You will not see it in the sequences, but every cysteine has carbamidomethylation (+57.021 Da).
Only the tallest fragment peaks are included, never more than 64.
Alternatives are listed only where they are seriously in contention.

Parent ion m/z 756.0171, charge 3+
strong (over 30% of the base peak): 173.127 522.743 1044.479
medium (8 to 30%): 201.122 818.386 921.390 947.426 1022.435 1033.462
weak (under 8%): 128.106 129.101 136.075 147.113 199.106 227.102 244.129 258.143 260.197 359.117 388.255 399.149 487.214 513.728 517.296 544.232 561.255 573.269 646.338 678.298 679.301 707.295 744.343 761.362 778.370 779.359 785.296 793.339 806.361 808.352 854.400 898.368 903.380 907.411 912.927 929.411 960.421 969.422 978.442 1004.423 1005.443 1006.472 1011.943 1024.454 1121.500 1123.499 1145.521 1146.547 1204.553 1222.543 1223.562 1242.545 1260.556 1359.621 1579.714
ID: TVGADDKGYVDTPEGDEEQLK, confident, 99%
Calculated monoisotopic mass: 2265.0285 Da; Error: +0.4 ppm; Bonds covered: 18 of 20; Precursor neutral mass: 2265.029 Da; Residues the ladder does not order: T1-V2
Assigned peaks: y1 at 147.113, y2 at 260.197, y3 at 388.255, y4 at 517.296, y5 at 646.338, y6 at 761.362, y7 at 818.386, y8 at 947.426, y9 at 1044.479, y9 2+ at 522.743, y10 at 1145.521, y10 2+ at 573.269, y11 at 1260.556, y12 at 1359.621, y14 at 1579.714, y15 2+ at 854.400, y17 2+ at 969.422, y19 2+ at 1033.462, b2 at 201.122, b3 at 258.143, b8 at 744.343, b9 at 907.411, b10 at 1006.472, b11 at 1121.500, b11 2+ at 561.255, b12 at 1222.543, y1-H2O at 129.101, y8-H2O at 929.411, y9-H2O 2+ at 513.728, y11-H2O at 1242.545, y17-H2O 2+ at 960.421, y19-H2O 2+ at 1024.454, b12-H2O at 1204.553, a2 at 173.127, internal TP at 199.106, internal PE at 227.102, internal DK at 244.129, internal GADD at 359.117, internal PEGD at 399.149, imm(Y) at 136.075

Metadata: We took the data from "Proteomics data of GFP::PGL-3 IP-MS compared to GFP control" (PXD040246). This sample is of Caenorhabditis elegans origin. Sample details: material: embryos; treatment: heat stress (26 °C); extract: GFP-Trap immunoprecipitation. The digesting enzyme was trypsin. Instrument: Orbitrap Exploris 480 (fragmentation by HCD).